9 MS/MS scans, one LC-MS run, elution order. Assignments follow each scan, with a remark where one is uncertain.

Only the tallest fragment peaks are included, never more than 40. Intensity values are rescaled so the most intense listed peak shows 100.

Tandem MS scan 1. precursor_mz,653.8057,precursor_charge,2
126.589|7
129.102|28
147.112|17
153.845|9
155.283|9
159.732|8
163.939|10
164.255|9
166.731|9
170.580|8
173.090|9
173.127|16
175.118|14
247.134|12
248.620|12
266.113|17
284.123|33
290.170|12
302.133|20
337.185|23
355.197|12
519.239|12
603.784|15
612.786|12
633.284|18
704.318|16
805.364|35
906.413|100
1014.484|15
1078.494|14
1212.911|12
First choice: EATVTTANNDE[Methyl]K, high
Chemical formula: C52H87N15O24
Ions assigned: y1 at 147.11 | y2 at 290.17 | y4 at 519.24 | y5 at 633.28 | y6 at 704.32 | y7 at 805.36 | y8 at 906.41 | b3 at 302.13 | y1-H2O at 129.10 | b3-H2O at 284.12 | a2 at 173.09

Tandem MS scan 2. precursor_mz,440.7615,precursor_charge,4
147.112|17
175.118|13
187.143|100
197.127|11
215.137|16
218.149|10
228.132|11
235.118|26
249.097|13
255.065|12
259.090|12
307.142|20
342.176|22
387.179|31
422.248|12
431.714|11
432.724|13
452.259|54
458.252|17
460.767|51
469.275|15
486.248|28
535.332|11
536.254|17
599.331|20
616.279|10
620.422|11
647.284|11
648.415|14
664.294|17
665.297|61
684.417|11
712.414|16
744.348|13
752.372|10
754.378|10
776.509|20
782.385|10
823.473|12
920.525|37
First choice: [Acetyl]-RGMVIIKPGSVKPHAK, moderate
Ions assigned: y1 at 147.11 | y2 at 218.15 | y4 at 452.26 | y8 at 823.47 | y9 at 920.53 | y9++ at 460.77 | b3 at 387.18 | b4 at 486.25 | b5 at 599.33 | b6 at 712.41 | a4 at 458.25 | a6 at 684.42 | int. PGSVK at 469.28

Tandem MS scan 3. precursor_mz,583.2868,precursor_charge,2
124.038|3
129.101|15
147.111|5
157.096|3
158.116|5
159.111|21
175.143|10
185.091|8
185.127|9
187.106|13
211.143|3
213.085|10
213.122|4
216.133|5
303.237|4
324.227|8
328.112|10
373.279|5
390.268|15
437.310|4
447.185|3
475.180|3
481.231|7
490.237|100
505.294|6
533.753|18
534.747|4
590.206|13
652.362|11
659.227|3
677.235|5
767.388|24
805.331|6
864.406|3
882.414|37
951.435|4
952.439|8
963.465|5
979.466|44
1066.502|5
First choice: VSPDDFDSK[Dimethyl]K, high
Chemical formula: C51H80N12O19
Ions assigned: y1 at 147.11 | y2 at 303.24 | y3 at 390.27 | y4 at 505.29 | y5 at 652.36 | y6 at 767.39 | y7 at 882.41 | y8 at 979.47 | y8++ at 490.24 | y9 at 1066.50 | y9++ at 533.75 | b2 at 187.11 | y1-H2O at 129.10 | y7-H2O at 864.41 | y8-H2O++ at 481.23 | a2 at 159.11 | int. SP-CO at 157.10 | int. SP at 185.09 | int. PD at 213.09 | int. PDD at 328.11 | int. PDDF at 475.18 | int. PDDFD at 590.21 | int. PDDFDS at 677.24

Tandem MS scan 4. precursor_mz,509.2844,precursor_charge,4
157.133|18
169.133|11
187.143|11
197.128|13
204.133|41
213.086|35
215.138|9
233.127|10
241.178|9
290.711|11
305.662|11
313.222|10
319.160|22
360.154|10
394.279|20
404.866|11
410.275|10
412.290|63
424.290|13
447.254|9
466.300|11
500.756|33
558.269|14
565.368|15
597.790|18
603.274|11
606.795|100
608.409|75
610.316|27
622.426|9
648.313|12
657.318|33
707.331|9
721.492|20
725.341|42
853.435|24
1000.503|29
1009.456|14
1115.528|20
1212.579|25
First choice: unassigned

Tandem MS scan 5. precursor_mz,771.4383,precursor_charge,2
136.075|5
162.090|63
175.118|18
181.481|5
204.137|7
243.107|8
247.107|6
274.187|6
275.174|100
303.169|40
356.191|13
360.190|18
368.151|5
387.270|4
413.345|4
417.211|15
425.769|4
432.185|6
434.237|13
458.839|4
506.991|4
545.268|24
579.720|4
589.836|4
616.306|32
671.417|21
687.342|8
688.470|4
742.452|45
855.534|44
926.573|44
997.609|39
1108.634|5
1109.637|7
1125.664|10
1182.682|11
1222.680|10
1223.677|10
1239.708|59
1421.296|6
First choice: [Delta:H(2)C(2)]-IYGGQAAIAGNIIVR, high
Ions assigned: y1 at 175.12 | y2 at 274.19 | y3 at 387.27 | y6 at 671.42 | y7 at 742.45 | y8 at 855.53 | y9 at 926.57 | y10 at 997.61 | y11 at 1125.66 | y12 at 1182.68 | y13 at 1239.71 | b2 at 303.17 | b3 at 360.19 | b4 at 417.21 | b5 at 545.27 | b6 at 616.31 | b7 at 687.34 | y11-NH3 at 1108.63 | y13-NH3 at 1222.68 | a2 at 275.17 | int. GGQ at 243.11 | int. IAGN at 356.19 | immonium Y at 136.08 | y11-NH3 M+1 at 1109.64 | y13-NH3 M+1 at 1223.68

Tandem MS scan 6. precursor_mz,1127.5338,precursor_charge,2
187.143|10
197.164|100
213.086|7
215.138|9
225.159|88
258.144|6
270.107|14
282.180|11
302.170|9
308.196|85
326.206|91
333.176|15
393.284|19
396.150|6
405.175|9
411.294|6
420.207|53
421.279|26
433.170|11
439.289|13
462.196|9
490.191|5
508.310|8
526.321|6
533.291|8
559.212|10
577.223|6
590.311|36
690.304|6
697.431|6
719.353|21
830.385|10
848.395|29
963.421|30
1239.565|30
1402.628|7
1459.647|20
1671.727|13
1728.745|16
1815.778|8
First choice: [Delta:H(2)C(2)]-VVTLSGPDGYIYDEEGISGEK, high
Ions assigned: y3 at 333.18 | y4 at 420.21 | y5 at 533.29 | y6 at 590.31 | y7 at 719.35 | y8 at 848.40 | y9 at 963.42 | y11 at 1239.57 | y12 at 1402.63 | y13 at 1459.65 | y15 at 1671.73 | y16 at 1728.75 | y17 at 1815.78 | b2 at 225.16 | b3 at 326.21 | b4 at 439.29 | b5 at 526.32 | y2-H2O at 258.14 | y8-H2O at 830.39 | b3-H2O at 308.20 | b4-H2O at 421.28 | b5-H2O at 508.31 | a2 at 197.16 | a4 at 411.29 | int. TL-CO at 187.14 | int. PD at 213.09 | int. TL at 215.14 | int. GPD at 270.11 | int. TLS at 302.17 | int. PDGY at 433.17

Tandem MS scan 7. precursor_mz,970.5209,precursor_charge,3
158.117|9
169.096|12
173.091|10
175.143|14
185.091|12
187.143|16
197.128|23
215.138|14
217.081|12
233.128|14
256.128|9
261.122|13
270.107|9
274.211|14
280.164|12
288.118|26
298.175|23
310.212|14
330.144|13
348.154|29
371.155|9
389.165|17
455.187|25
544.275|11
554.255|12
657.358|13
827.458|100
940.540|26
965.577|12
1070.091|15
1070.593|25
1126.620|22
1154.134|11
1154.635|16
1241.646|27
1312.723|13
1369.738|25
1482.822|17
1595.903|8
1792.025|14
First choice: unknown

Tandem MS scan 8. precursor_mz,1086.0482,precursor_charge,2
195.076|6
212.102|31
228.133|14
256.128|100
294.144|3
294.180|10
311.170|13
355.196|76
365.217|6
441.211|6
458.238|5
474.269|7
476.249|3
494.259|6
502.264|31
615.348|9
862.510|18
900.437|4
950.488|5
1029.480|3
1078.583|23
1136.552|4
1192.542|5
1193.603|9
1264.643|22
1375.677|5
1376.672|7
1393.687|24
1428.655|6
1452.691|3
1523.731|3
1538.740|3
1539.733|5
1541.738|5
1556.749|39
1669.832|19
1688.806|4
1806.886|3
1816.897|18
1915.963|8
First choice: [Delta:H(2)C(2)]-TQVFLYEADTDRLVEAFK, high
Ions assigned: y2 at 294.18 | y3 at 365.22 | y4 at 494.26 | y7 at 862.51 | y9 at 1078.58 | y10 at 1193.60 | y11 at 1264.64 | y12 at 1393.69 | y13 at 1556.75 | y14 at 1669.83 | y15 at 1816.90 | y16 at 1915.96 | b2 at 256.13 | b3 at 355.20 | b4 at 502.26 | b5 at 615.35 | b15 at 1806.89 | y4-H2O at 476.25 | y12-H2O at 1375.68 | y12-NH3 at 1376.67 | y13-H2O at 1538.74 | y13-NH3 at 1539.73 | y15-NH3++ at 900.44 | a2 at 228.13 | a4 at 474.27

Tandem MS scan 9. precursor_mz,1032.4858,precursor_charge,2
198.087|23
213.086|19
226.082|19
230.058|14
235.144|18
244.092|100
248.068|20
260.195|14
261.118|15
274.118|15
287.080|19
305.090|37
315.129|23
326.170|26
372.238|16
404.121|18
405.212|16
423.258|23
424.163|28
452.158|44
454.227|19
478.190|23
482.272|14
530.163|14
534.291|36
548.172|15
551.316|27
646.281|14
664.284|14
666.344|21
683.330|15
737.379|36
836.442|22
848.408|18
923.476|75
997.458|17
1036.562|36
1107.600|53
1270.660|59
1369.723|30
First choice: N[Deamidated]QC[Carbamidomethyl]SGFVYAISVADQYIK, high or NQ[Deamidated]C[Carbamidomethyl]SGFVYAISVADQYIK, very low
Chemical formula: C92H138N22O30S
Ions assigned for the leading candidate: y2 at 260.20 | y3 at 423.26 | y4 at 551.32 | y5 at 666.34 | y6 at 737.38 | y7 at 836.44 | y8 at 923.48 | y9 at 1036.56 | y10 at 1107.60 | y11 at 1270.66 | y12 at 1369.72 | b2 at 244.09 | b3 at 404.12 | b5 at 548.17 | y4-NH3 at 534.29 | b2-H2O at 226.08 | b5-H2O at 530.16 | int. C[Carbamidomethyl]S-H2O at 230.06 | int. C[Carbamidomethyl]S at 248.07 | int. C[Carbamidomethyl]SG-H2O at 287.08 | int. C[Carbamidomethyl]SG at 305.09 | int. ADQ at 315.13 | int. QYI at 405.21 | int. C[Carbamidomethyl]SGF at 452.16 | int. ADQY at 478.19

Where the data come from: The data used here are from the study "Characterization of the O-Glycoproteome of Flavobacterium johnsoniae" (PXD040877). This one is from Flavobacterium johnsoniae UW101. Conditions of this sample: strain: UW101; material: soluble fraction; extract: SDS-PAGE gel bands, trypsin digest. Proteolysis: trypsin. Mass spectrometer: Orbitrap Fusion Lumos.